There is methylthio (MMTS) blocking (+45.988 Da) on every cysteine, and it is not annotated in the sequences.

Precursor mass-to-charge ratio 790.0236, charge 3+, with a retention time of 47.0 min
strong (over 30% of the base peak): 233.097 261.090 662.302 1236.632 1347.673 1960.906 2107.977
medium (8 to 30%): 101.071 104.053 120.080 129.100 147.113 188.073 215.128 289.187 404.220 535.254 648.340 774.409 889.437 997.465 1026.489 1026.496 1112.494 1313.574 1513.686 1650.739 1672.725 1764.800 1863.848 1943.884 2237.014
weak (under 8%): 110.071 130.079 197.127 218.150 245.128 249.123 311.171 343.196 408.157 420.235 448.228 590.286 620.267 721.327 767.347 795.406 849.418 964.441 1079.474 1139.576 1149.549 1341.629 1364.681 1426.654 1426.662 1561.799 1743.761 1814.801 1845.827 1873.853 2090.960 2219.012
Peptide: MEFPVNHGDTKDDSFIMDAAK (99%)
Error: -0.9 ppm
Share of listed intensity explained: 57%
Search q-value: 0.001
Protein match: Ubiquitin carboxyl-terminal hydrolase (EOD39_4260, A0A444UJ34)
Precursor neutral mass: 2367.049 Da
What each peak is: 104.053 imm(M), 110.071 imm(H), 120.080 imm(F), 147.113 y1, 197.127 int(PV), 218.150 y2, 233.097 a2, 245.128 int(FP), 261.090 b2, 289.187 y3, 311.171 int(PVN), 408.157 b3, 448.228 int(PVNH), 535.254 y5, 648.340 y6, 795.406 y7, 997.465 y9, 1112.494 y10, 1341.629 y12, 1513.686 y14, 1650.739 y15, 1764.800 y16, 1845.827 y17-H2O, 1863.848 y17, 1943.884 y18-NH3, 1960.906 y18, 2090.960 y19-NH3, 2107.977 y19, 2219.012 y20-H2O, 2237.014 y20
Probably mixed in: TLQPLHDLAADAASR (2+, m/z 789.92): 343.196 b3, 590.286 y6, 774.409 y8, 889.437 y9, 1026.496 y10, 1139.576 y11, 1236.632 y12

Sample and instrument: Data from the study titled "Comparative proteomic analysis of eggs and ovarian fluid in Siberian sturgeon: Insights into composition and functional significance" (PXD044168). In terms of species, the sample is from Acipenser baerii. The digesting enzyme was trypsin. Data acquired on Orbitrap Exploris 480.